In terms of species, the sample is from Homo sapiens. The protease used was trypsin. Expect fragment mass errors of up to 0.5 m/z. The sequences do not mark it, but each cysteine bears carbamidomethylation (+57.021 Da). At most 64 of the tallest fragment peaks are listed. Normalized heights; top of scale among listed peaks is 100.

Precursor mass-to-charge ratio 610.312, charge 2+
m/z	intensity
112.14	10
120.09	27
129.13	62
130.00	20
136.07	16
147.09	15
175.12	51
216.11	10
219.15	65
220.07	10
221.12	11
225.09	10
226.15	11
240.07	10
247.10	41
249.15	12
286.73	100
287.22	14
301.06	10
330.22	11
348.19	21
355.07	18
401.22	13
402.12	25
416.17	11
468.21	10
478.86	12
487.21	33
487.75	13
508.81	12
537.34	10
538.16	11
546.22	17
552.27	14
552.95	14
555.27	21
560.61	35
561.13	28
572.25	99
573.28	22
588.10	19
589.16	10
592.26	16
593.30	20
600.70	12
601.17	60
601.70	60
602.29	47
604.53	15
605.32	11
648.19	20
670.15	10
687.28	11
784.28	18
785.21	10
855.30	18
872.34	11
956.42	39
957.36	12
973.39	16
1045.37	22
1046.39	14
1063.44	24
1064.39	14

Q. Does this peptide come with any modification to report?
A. The answer is no.

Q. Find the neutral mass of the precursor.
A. In daltons, 1218.609, from (m/z − 1.00728) × 2.

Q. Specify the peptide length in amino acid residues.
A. Its length is 11 residues.

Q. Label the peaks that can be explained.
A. {"175.12": "y1 +R", "572.25": "y5", "286.73": "y5++", "687.28": "y6 +D", "872.34": "y8 +AN", "973.39": "y9 +T", "487.21": "y9++", "560.61": "y10++ +F", "247.10": "b2 +VF", "348.19": "b3 +T", "648.19": "b6 +AND", "1045.37": "b10", "468.21": "y4-NH3", "555.27": "y5-NH3", "784.28": "y7-NH3", "330.22": "b3-H2O", "219.15": "a2", "401.22": "b4-H2O or y7++", "601.70": "parent-H2O++", "120.09": "imm(F)", "573.28": "y5 13C", "785.21": "y7-NH3 13C", "1046.39": "b10 13C"}

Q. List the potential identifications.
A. VFTANDSGPRR (confident)